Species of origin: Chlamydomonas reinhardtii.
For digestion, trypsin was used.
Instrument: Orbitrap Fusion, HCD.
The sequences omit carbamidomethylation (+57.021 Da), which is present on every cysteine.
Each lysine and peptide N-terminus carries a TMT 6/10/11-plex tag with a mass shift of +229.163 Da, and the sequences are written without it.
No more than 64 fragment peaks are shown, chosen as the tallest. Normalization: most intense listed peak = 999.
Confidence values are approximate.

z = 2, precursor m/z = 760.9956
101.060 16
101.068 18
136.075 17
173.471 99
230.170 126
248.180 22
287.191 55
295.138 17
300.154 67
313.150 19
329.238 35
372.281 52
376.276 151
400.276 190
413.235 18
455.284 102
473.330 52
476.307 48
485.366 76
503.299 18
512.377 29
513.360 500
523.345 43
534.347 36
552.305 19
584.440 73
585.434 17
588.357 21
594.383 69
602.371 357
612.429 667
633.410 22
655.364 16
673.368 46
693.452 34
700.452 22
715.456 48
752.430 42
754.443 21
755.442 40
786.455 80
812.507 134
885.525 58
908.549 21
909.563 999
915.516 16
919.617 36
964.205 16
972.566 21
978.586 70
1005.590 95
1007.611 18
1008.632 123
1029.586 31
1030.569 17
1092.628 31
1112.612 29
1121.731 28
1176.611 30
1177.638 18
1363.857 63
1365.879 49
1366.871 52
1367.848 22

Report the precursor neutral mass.
In daltons, 1519.977, from (m/z − 1.00728) × 2.

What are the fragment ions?
230.170,whole tag
287.191,b1+
372.281,a2+
376.276,y1+
400.276,b2+
455.284,y6++
485.366,a3+
513.360,b3+
602.371,y3+
612.429,b4+
715.456,y4+
812.507,y5+
909.563,y6+
919.617,b7+
1008.632,y7+

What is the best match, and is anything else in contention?
GLIVPPLPEK, 99%

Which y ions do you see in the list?
y1, y3, y4, y5, y6 and y7.

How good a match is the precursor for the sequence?
theoretical_mz=760.9944; error=+1.5 ppm.

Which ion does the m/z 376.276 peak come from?
At m/z 376.276: y1+, corresponding to the last residue (K), charge 1+.

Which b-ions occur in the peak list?
b1, b2, b3, b4 and b7.